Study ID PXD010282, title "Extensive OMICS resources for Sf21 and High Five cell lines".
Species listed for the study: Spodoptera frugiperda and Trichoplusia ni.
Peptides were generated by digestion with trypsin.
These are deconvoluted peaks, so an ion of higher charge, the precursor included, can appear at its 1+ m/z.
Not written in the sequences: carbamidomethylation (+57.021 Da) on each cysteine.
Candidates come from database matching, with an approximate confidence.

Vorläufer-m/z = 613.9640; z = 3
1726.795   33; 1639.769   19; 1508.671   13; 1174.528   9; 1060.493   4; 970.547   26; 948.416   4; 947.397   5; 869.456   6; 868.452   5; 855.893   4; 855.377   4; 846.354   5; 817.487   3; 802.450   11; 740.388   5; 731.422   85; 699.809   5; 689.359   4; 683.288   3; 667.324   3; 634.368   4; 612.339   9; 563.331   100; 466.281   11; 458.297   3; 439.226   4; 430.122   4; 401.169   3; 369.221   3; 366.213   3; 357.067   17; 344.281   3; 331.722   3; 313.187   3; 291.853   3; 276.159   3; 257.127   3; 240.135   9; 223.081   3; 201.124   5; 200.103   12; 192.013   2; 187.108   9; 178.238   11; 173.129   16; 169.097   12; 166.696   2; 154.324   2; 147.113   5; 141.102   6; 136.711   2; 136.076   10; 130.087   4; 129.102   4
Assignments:
y1-H2O	129.102
y1-NH3	130.087
imm(Y)	136.076
y1	147.113
a2	173.129
b2	201.124
y2	276.159
y3	439.226
y5	683.288
y11 2+	699.809
y6	846.354
y14-NH3 2+	855.377
y7	947.397
y8	1060.493
y9	1174.528
y12-H2O	1508.671
y13	1639.769
y14	1726.795
Best match: LSLQSHNLTYEDYEK (secure, 99%)
Modified residues: none | Elemental formula: C81H122N20O29 | Monoisotopic mass: 1838.8687 Da | Explained intensity: 28% | Cleavages seen: 11 of 14 | Taxon: Trichoplusia ni | Neutral mass: 1838.870 Da